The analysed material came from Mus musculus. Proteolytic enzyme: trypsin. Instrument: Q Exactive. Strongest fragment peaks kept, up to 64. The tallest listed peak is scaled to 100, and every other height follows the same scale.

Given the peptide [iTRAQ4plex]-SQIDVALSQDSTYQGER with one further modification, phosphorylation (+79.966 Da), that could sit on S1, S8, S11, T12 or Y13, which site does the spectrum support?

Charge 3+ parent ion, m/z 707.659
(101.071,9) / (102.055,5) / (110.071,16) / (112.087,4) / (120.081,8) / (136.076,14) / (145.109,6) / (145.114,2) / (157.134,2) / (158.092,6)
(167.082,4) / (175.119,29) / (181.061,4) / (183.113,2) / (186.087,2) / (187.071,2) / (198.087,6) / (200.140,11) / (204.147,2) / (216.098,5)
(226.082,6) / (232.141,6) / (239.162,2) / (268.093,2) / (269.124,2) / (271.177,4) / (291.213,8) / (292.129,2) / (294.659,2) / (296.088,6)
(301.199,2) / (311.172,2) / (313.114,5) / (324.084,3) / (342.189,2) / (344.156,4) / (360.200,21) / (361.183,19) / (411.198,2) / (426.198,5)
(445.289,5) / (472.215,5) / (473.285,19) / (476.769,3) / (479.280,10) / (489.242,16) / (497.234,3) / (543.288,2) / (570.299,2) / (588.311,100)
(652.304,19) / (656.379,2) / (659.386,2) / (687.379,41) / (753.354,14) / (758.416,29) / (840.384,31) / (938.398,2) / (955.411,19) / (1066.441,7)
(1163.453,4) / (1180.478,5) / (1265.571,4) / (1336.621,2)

site: S8 | peptide: [iTRAQ4plex]-SQIDVALS[Phospho]QDSTYQGER. y7 at 840.384 and y8 at 955.411 will fit S8 but will not fit S11. Modification at S8 explains y6 at 753.354, y7 at 840.384 and y8 at 955.411; modification at T12 does not. Putting the modification on S8 matches y5 at 652.304, y7 at 840.384 and y8 at 955.411; putting it on Y13 does not.

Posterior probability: 0.99
Marked peaks:
| m/z | ion |
|---|---|
| 175.119 | y1 +R |
| 361.183 | y3 +GE |
| 489.242 | y4 +Q |
| 652.304 | y5 +Y |
| 753.354 | y6 +T |
| 840.384 | y7 +S |
| 955.411 | y8 +D |
| 232.141 | b1 +[iTRAQ4plex]-S |
| 360.200 | b2 +Q |
| 473.285 | b3 +I |
| 588.311 | b4 +D |
| 687.379 | b5 +V |
| 758.416 | b6 +A |
| 158.092 | y1-NH3 |
| 344.156 | y3-NH3 |
| 472.215 | y4-NH3 |
| 1066.441 | y9-NH3 |
| 1265.571 | y11-H3PO4 |
| 1336.621 | y12-H3PO4 |
| 342.189 | b2-H2O |
| 570.299 | b4-H2O |
| 204.147 | a1 |
| 445.289 | a3 |
| 659.386 | a5 |
| 186.087 | internal-QG |
| 187.071 | internal-GE |
| 292.129 | internal-YQ |
| 101.071 | immonium Q |
| 102.055 | immonium E |
| 112.087 | immonium R-NH3 |
| 136.076 | immonium Y |
| 145.109 | whole tag |